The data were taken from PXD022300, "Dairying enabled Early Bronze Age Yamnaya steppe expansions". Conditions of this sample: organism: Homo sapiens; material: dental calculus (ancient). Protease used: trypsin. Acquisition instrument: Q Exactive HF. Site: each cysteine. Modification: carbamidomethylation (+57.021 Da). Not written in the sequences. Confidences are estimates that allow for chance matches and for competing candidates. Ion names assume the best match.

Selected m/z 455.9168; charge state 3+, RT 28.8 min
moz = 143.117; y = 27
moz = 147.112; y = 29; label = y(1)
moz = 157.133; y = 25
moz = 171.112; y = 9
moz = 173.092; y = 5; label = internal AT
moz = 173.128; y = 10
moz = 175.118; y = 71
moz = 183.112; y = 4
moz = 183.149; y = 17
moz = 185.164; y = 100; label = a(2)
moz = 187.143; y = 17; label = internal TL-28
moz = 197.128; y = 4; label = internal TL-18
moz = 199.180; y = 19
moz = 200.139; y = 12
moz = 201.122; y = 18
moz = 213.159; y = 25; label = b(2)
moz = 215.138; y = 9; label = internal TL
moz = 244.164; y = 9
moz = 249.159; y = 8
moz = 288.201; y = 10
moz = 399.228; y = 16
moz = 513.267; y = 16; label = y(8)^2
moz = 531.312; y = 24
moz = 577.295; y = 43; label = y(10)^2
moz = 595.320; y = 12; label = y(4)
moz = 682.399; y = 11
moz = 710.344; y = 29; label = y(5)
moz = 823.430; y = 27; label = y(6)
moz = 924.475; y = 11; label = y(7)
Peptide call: LVGATTLN[Deamidated]EYRK, 0.99
Chemical formula: C60H100N16O20 | Calculated monoisotopic mass: 1364.7300 Da